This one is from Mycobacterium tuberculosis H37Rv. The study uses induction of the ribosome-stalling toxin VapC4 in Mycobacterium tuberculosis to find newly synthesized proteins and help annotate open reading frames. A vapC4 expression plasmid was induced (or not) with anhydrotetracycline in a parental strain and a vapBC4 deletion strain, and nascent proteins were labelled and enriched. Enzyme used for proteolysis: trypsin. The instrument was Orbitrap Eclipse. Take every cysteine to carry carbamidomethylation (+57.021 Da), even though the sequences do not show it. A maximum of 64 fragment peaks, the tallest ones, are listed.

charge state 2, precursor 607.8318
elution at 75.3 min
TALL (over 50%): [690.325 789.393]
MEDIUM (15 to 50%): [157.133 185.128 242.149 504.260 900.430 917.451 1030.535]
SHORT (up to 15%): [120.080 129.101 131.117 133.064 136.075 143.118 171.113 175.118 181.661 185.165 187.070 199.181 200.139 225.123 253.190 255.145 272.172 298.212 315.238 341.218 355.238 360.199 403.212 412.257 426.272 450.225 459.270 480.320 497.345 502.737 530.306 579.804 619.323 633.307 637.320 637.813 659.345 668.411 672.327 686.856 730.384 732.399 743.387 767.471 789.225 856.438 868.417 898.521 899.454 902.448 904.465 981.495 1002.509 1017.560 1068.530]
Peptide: ALLQVGETMPR
Confidence: near certain
Chemical formula: C52H91N15O16S
Monoisotopic mass: 1213.6489 Da
Precursor mass error: +0.1 ppm
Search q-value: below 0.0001
Source protein: Monoacylglycerol lipase (Rv0183, O07427)
Position in protein: 199-209
Taxon: Mycobacterium tuberculosis
Precursor neutral mass: 1213.649 Da
Order not shown by the fragments: A1-L2
Peak identities: 157.13 is a2, 175.12 is y1, 185.13 is b2, 187.07 is internal GE, 242.15 is internal LQ, 255.15 is y2-NH3, 272.17 is y2, 298.21 is b3, 341.22 is internal LQV, 403.21 is y3, 426.27 is b4, 450.23 is y8-H2O++, 504.26 is y4, 633.31 is y5, 690.33 is y6, 789.39 is y7, 900.43 is y8-NH3, 917.45 is y8, 1030.54 is y9